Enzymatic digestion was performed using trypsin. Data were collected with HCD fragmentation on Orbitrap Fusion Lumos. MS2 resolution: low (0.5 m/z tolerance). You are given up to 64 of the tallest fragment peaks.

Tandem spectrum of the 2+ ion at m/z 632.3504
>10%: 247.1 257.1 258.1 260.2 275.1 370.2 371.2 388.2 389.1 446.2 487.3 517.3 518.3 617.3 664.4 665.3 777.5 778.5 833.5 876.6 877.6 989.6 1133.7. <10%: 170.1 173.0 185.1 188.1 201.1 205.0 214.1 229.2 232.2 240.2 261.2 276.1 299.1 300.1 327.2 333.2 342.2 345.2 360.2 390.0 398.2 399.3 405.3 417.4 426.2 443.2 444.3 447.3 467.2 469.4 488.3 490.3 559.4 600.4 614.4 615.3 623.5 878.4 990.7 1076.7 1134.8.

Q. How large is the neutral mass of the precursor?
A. Taking the proton mass 1.00728 off the m/z and then multiplying by 2 gives 1262.686 Da.

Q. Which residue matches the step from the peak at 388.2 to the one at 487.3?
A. Observed 99.1, residue mass 99.1, matched to valine (V).

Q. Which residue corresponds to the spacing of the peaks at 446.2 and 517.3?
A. The gap is 71.1, which matches alanine (A), residue mass 71.0.

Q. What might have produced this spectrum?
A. {"[Carbamyl]-SGSLVIFAGELK": 0.85}

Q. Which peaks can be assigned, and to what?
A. 777.5 y7, 876.6 y8, 370.2 b4-H2O, 664.4 y6, 257.1 b3-H2O, 778.5 y7+i, 877.6 y8+i, 388.2 b4, 517.3 y5, 275.1 b3, 487.3 b5, 446.2 y4, 665.3 y6+i, 989.6 y9, 371.2 b4-H2O+i, 260.2 y2, 389.1 b4+i, 247.1 a3, 1133.7 y11, 990.7 y9+i, 488.3 b5+i, 623.5 parent-H2O^2, 188.1 b2, 170.1 b2-H2O, 600.4 b6, 360.2 a4, 469.4 b5-H2O, 1134.8 y11+i, 1076.7 y10, 447.3 y4+i

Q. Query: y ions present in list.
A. y2, y4, y5, y6, y7, y8, y9, y10 and y11.

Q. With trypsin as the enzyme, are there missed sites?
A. No site was missed.

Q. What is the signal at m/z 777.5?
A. You are looking at y7 at m/z 777.5, which corresponds to the last 7 residues (IFAGELK), charge 1+.

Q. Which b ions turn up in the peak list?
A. b2, b3, b4, b5 and b6.